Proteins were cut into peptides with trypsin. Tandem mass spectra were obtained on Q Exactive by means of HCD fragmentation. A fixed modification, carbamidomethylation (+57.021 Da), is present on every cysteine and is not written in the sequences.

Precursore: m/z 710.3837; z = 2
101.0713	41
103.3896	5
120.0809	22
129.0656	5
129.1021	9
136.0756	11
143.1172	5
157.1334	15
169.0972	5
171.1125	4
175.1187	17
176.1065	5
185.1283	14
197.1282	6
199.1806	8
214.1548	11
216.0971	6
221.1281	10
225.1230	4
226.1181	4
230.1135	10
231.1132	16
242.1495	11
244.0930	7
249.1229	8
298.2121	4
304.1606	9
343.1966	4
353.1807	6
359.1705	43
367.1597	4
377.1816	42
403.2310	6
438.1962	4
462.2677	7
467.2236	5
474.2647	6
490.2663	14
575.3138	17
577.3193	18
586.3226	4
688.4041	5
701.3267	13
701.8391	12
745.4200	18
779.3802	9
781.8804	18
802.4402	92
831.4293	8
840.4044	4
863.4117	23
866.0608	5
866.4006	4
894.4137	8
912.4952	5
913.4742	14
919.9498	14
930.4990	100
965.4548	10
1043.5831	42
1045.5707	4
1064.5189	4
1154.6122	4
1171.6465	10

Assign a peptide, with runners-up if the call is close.
FTQIQGGLTAVER - almost certain, 99%

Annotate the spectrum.
175.12 [y1] | 304.16 [y2] | 403.23 [y3] | 474.26 [y4] | 575.31 [y5] | 688.40 [y6] | 745.42 [y7] | 802.44 [y8] | 930.50 [y9] | 1043.58 [y10] | 1171.65 [y11] | 586.32 [y11^2] | 249.12 [b2] | 377.18 [b3] | 490.27 [b4] | 912.50 [y9-H2O] | 913.47 [y9-NH3] | 1154.61 [y11-NH3] | 577.32 [y11-H2O^2] | 231.11 [b2-H2O] | 359.17 [b3-H2O] | 221.13 [a2] | 462.27 [a4] | 143.12 [internal-GL-CO] | 171.11 [internal-GL] | 214.15 [internal-QI-CO] | 230.11 [internal-TQ] | 242.15 [internal-QI] | 343.20 [internal-TQI] | 101.07 [imm. Q] | 120.08 [imm. F]